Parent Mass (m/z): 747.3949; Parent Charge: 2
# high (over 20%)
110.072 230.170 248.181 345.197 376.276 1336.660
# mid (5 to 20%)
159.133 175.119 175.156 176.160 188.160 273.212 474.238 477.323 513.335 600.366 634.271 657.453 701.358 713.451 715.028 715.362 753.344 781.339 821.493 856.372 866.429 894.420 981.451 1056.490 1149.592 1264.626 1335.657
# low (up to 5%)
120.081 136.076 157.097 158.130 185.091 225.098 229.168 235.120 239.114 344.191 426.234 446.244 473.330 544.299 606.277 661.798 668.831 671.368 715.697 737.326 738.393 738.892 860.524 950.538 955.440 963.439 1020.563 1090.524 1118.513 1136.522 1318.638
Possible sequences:
  (+229.16)-N(+0.98)EC(+57.02)FLSHK(+229.16), probability 99%
PTMs: a TMT 6/10/11-plex tag on the N-terminus, deamidation on N1, carbamidomethylation on C3 and a TMT 6/10/11-plex tag on K8
Chemical formula: C60[13C]8H106N14[15N]2O19S
Theoretical neutral mass: 1492.7750 Da
Mass error: +0.2 ppm
Cleavages seen: 7 of 7
From protein: Albumin (ALB, P02769)
Protein's organism: Bos taurus
Measured neutral mass: 1492.775 Da
Order not fixed by the main ion series: none
Identified fragments: 376.276 -> y1, 513.335 -> y2, 600.366 -> y3, 713.451 -> y4, 860.524 -> y5, 1149.592 -> y7, 345.197 -> b1, 474.238 -> b2, 634.271 -> b3, 781.339 -> b4, 894.420 -> b5, 981.451 -> b6, 1118.513 -> b7, 963.439 -> b6-H2O, 446.244 -> a2, 606.277 -> a3, 753.344 -> a4, 866.429 -> a5, 1090.524 -> a7, 738.393 -> prec-H2O 2+, 225.098 -> internal SH, 110.072 -> Imm-H, 120.081 -> Imm-F, 230.170 -> tag ion, 738.892 -> prec-H2O 2+ isotope

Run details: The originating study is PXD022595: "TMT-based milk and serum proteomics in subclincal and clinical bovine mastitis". Taxon: Bos taurus. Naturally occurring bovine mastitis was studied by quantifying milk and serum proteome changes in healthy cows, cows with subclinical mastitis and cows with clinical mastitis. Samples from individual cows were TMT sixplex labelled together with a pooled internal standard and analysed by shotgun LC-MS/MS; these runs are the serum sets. BCA protein assay; 35 µg protein reduced (DTT), alkylated (IAA), acetone-precipitated, trypsin-digested; TMT sixplex labelling with pooled internal standard; DDA LC-MS/MS on Q Exactive. Conditions of this sample: material: serum. Digest: trypsin. The instrument was Q Exactive.